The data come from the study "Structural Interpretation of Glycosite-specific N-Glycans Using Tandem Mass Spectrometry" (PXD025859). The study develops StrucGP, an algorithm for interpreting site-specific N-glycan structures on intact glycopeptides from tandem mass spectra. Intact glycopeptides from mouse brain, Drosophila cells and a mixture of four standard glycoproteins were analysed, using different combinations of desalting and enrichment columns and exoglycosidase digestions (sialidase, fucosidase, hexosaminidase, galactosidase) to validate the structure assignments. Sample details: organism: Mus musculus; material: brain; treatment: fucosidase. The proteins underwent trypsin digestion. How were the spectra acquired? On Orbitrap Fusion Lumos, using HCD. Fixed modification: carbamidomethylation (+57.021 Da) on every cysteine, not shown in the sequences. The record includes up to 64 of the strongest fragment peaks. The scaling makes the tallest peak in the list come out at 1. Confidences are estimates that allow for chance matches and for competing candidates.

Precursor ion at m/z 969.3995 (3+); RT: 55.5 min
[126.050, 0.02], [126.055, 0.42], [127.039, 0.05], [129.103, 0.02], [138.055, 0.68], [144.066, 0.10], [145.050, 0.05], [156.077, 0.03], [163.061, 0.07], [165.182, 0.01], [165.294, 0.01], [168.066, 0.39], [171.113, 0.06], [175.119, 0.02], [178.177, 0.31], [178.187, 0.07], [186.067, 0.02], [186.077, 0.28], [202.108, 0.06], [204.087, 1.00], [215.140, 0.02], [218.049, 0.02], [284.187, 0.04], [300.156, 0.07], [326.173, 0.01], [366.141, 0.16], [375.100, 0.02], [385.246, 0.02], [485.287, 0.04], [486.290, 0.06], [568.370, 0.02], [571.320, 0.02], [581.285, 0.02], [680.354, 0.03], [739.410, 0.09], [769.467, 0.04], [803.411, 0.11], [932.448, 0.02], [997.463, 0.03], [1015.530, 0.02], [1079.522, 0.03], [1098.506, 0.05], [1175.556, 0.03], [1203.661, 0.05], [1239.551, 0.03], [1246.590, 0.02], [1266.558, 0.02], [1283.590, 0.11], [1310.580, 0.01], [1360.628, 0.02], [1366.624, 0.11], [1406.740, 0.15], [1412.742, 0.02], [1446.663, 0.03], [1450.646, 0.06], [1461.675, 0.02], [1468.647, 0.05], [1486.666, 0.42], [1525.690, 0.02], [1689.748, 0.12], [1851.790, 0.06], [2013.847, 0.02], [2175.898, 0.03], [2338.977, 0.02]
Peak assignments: 138.055 is HexNAc fragment oxonium, 144.066 is HexNAc fragment oxonium, 168.066 is HexNAc-2H2O oxonium, 175.119 is y1, 186.077 is HexNAc-H2O oxonium, 204.087 is HexNAc oxonium, 366.141 is HexHexNAc oxonium, 581.285 is y4, 680.354 is y5, 997.463 is y8, 1098.506 is y9, 1283.590 is Y0, 1486.666 is Y1, 1689.748 is Y2, 1851.790 is Y3, 2013.847 is Y4, 2175.898 is Y5
Best hit: N(+1622.58)ATGMEVGWYR
How sure: probable
Chemical formula: C118H184N20O62S
Monoisotopic mass: 2905.1581 Da
Intensity explained: 59%
Bond coverage: 5 of 10
Precursor neutral mass: 2905.177 Da
Order not shown by the fragments: N1-A2, G4-E6, G8-Y10